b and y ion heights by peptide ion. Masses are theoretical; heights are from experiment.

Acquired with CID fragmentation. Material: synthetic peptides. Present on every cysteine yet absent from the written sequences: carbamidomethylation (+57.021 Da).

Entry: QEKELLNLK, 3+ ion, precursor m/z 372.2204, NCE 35
  147.113 / 16 "y1"
  187.624 / 4 "y3++"
  193.605 / 1 "b3++"
  244.166 / 26 "y4++"
  258.108 / 7 "b2"
  258.127 / 7 "b4++"
  260.197 / 20 "y2"
  300.708 / 31 "y5++"
  314.669 / 20 "b5++"
  371.211 / 1 "b6++"
  374.240 / 11 "y3"
  386.203 / 1 "b3"
  428.232 / 3 "b7++"
  429.276 / 11 "y7++"
  484.774 / 24 "b8++"
  487.324 / 100 "y4"
  493.798 / 14 "y8++"
  515.246 / 4 "b4"
  600.408 / 13 "y5"
  628.330 / 4 "b5"
  729.451 / 3 "y6"
  741.414 / 1 "b6"
  855.457 / 1 "b7"
  857.545 / 1 "y7"
  968.541 / 1 "b8"

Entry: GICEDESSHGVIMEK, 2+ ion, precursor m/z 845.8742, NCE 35
  276.155 / 5 "y2"
  331.143 / 7 "b3"
  407.196 / 25 "y3"
  407.218 / 25 "y7++"
  460.186 / 3 "b4"
  494.250 / 5 "y9++"
  508.193 / 1 "b9++"
  520.280 / 34 "y4"
  558.771 / 2 "y10++"
  575.213 / 11 "b5"
  586.238 / 4 "b11++"
  616.285 / 12 "y11++"
  619.348 / 29 "y5"
  642.780 / 6 "b12++"
  676.370 / 40 "y6"
  680.806 / 4 "y12++"
  704.256 / 10 "b6"
  708.300 / 2 "b13++"
  760.821 / 100 "y13++"
  772.821 / 3 "b14++"
  791.288 / 5 "b7"
  813.429 / 36 "y7"
  817.363 / 10 "y14++"
  878.320 / 2 "b8"
  900.461 / 21 "y8"
  987.493 / 39 "y9"
  1015.379 / 23 "b9"
  1072.400 / 8 "b10"
  1116.535 / 26 "y10"
  1171.468 / 47 "b11"
  1231.562 / 32 "y11"
  1284.552 / 51 "b12"
  1360.605 / 16 "y12"
  1415.593 / 21 "b13"
  1520.636 / 4 "y13"
  1544.636 / 19 "b14"

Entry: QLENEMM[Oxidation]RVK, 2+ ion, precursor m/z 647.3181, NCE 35
  242.150 / 13 "b2"
  246.181 / 4 "y2"
  371.193 / 16 "b3"
  402.282 / 25 "y3"
  405.204 / 9 "y6++"
  462.225 / 33 "y7++"
  485.235 / 11 "b4"
  524.731 / 16 "b8++"
  526.747 / 24 "y8++"
  549.318 / 14 "y4"
  574.265 / 53 "b9++"
  583.289 / 100 "y9++"
  614.278 / 13 "b5"
  680.358 / 13 "y5"
  745.319 / 2 "b6"
  809.401 / 13 "y6"
  892.354 / 14 "b7"
  923.444 / 39 "y7"
  1048.455 / 7 "b8"
  1052.486 / 34 "y8"
  1147.523 / 20 "b9"
  1165.570 / 5 "y9"

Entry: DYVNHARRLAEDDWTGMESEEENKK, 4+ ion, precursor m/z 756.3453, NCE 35
  259.464 / 2 "y6+++"
  275.208 / 1 "y2"
  279.098 / 1 "b2"
  286.140 / 1 "b7+++"
  315.138 / 2 "b5++"
  324.172 / 1 "y5++"
  331.489 / 1 "y8+++"
  338.174 / 1 "b8+++"
  350.656 / 1 "b6++"
  375.169 / 1 "y9+++"
  375.869 / 1 "b9+++"
  378.166 / 1 "b3"
  388.693 / 1 "y6++"
  389.251 / 5 "y3"
  394.177 / 1 "y10+++"
  432.209 / 6 "y7++"
  442.562 / 1 "b11+++"
  480.904 / 1 "b12+++"
  489.886 / 1 "y12+++"
  492.209 / 1 "b4"
  496.730 / 5 "y8++"
  518.293 / 5 "y4"
  519.246 / 3 "b13+++"
  528.228 / 1 "y13+++"
  562.250 / 5 "y9++"
  563.299 / 3 "b9++"
  581.273 / 5 "b14+++"
  590.761 / 8 "y10++"
  598.818 / 2 "b10++"
  629.268 / 5 "b5"
  633.263 / 4 "y16+++"
  633.963 / 6 "b16+++"
  641.285 / 11 "y11++"
  647.336 / 16 "y5"
  663.339 / 9 "b11++"
  677.643 / 2 "b17+++"
  700.305 / 6 "b6"
  720.853 / 36 "b12++"
  734.325 / 19 "y12++"
  749.668 / 1 "b19+++"
  776.378 / 11 "y6"
  778.366 / 58 "b13++"
  791.838 / 4 "y13++"
  792.682 / 3 "b20+++"
  798.705 / 1 "y20+++"
  835.696 / 7 "b21+++"
  844.391 / 2 "y21+++"
  849.352 / 9 "y14++"
  856.406 / 3 "b7"
  863.411 / 45 "y7"
  871.406 / 32 "b14++"
  878.710 / 3 "b22+++"
  882.405 / 3 "y22+++"
  913.873 / 10 "y15++"
  921.930 / 22 "b15++"
  949.391 / 3 "y16++"
  950.440 / 100 "b16++"
  959.423 / 11 "b24+++"
  969.782 / 2 "y24+++"
  992.453 / 23 "y8"
  1005.933 / 3 "y17++"
  1012.507 / 5 "b8"
  1015.961 / 43 "b17++"
  1080.482 / 27 "b18++"
  1123.494 / 6 "y9"
  1125.591 / 2 "b9"
  1180.515 / 11 "y10"
  1188.519 / 8 "b20++"
  1196.628 / 1 "b10"
  1197.553 / 1 "y20++"
  1253.040 / 2 "b21++"
  1281.563 / 1 "y11"
  1317.562 / 1 "b22++"
  1325.671 / 1 "b11"
  1374.583 / 2 "b23++"
  1440.698 / 1 "b12"
  1467.642 / 1 "y12"
  1555.725 / 1 "b13"
  1697.696 / 1 "y14"

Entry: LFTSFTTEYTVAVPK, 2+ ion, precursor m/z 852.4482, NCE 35
  244.166 / 16 "y2"
  261.160 / 3 "b2"
  343.234 / 33 "y3"
  362.207 / 6 "b3"
  389.229 / 1 "y7++"
  414.271 / 17 "y4"
  449.239 / 3 "b4"
  504.274 / 1 "y9++"
  513.340 / 13 "y5"
  596.308 / 11 "b5"
  614.387 / 21 "y6"
  628.332 / 2 "y11++"
  671.848 / 1 "y12++"
  697.356 / 7 "b6"
  722.372 / 12 "y13++"
  777.451 / 47 "y7"
  795.906 / 3 "y14++"
  798.403 / 5 "b7"
  906.493 / 33 "y8"
  927.446 / 10 "b8"
  1007.541 / 53 "y9"
  1090.509 / 11 "b9"
  1108.589 / 100 "y10"
  1191.557 / 7 "b10"
  1255.657 / 31 "y11"
  1290.625 / 12 "b11"
  1342.689 / 25 "y12"
  1361.662 / 42 "b12"
  1443.737 / 46 "y13"
  1460.731 / 76 "b13"
  1557.784 / 1 "b14"
  1590.805 / 1 "y14"

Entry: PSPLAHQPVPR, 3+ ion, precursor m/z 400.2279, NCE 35
  175.119 / 2 "y1"
  185.092 / 12 "b2"
  186.124 / 2 "y3++"
  234.650 / 1 "y4++"
  272.172 / 3 "y2"
  282.145 / 1 "b3"
  298.679 / 1 "y5++"
  302.166 / 3 "b6++"
  366.195 / 15 "b7++"
  367.209 / 2 "y6++"
  371.240 / 1 "y3"
  395.229 / 2 "b4"
  459.269 / 2 "y8++"
  464.256 / 1 "b9++"
  466.266 / 1 "b5"
  468.293 / 12 "y4"
  507.796 / 100 "y9++"
  512.782 / 1 "b10++"
  551.312 / 8 "y10++"
  596.352 / 1 "y5"
  603.325 / 3 "b6"
  731.383 / 1 "b7"
  733.410 / 1 "y6"
  804.448 / 1 "y7"

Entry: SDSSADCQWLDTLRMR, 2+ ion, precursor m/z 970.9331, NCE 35
  290.098 / 1 "b3"
  306.159 / 1 "y2"
  377.130 / 1 "b4"
  448.167 / 1 "b5"
  462.261 / 1 "y3"
  545.795 / 1 "y8++"
  563.194 / 1 "b6"
  575.345 / 1 "y4"
  609.824 / 1 "y9++"
  676.392 / 29 "y5"
  689.840 / 67 "y10++"
  723.225 / 1 "b7"
  747.353 / 3 "y11++"
  782.872 / 3 "y12++"
  791.419 / 3 "y6"
  818.357 / 1 "b14++"
  826.388 / 2 "y13++"
  851.284 / 2 "b8"
  869.904 / 100 "y14++"
  904.503 / 2 "y7"
  927.417 / 2 "y15++"
  1037.363 / 2 "b9"
  1090.583 / 1 "y8"
  1150.447 / 2 "b10"
  1218.641 / 1 "y9"
  1265.474 / 7 "b11"
  1366.522 / 1 "b12"
  1378.672 / 1 "y10"
  1479.606 / 1 "b13"
  1493.699 / 1 "y11"
  1564.736 / 1 "y12"
  1635.707 / 1 "b14"
  1651.768 / 1 "y13"
  1738.800 / 1 "y14"
  1766.747 / 1 "b15"

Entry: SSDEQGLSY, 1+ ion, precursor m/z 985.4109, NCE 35
  290.098 / 1 "b3"
  382.197 / 5 "y3"
  419.141 / 4 "b4"
  439.219 / 1 "y4"
  547.199 / 14 "b5"
  567.277 / 10 "y5"
  604.221 / 9 "b6"
  696.320 / 4 "y6"
  717.305 / 100 "b7"
  804.337 / 89 "b8"
  811.347 / 4 "y7"
  898.379 / 1 "y8"